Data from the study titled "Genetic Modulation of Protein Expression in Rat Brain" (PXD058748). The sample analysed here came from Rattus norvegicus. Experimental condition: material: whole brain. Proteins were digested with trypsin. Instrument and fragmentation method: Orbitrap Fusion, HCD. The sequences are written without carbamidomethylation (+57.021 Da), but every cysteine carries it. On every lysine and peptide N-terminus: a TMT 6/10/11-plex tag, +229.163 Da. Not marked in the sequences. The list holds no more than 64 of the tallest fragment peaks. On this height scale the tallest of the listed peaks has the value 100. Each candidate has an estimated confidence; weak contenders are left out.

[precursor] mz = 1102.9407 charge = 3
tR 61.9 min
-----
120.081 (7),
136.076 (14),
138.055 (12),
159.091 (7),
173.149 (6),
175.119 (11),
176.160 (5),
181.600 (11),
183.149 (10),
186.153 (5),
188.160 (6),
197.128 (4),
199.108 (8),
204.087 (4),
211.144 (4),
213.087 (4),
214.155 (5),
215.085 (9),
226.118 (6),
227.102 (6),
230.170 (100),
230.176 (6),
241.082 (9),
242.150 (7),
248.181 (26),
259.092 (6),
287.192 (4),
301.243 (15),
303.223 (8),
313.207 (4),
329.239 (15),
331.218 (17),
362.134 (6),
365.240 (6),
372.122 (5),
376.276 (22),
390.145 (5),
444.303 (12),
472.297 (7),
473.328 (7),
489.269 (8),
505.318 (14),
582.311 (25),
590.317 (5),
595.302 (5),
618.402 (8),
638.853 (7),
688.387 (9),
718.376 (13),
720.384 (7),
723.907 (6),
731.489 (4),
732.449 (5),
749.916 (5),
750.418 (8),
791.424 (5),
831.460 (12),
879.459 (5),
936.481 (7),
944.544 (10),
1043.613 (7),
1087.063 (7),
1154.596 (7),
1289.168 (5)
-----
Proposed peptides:
#1 VCTQLLVSRPDEENITSYLQLIEK: confident
Modified residues: only the fixed ones | Chemical formula: C140[13C]8H246N34[15N]2O46S | Share of listed intensity explained: 42% | From protein: Sterile alpha motif domain containing 4B (Samd4b, A0A1W2Q6J6) | Protein's organism: Rattus norvegicus | Order not fixed by the main ion series: S8-D11, E12-Q20
Ion assignments: whole tag at 230.170, y(1) at 376.276, b(1) at 329.239, a(1) at 301.243, y(2) at 505.318, Y immonium at 136.076, b(4) at 718.376, b(5) at 831.460, b(6) at 944.544, y(3) at 618.402, b(2) at 489.269, b(11)^2 isotope at 750.418, b(7) at 1043.613, b(11)^2 at 749.916, int CTQ at 390.145, b(3) at 590.317, y(4) at 731.489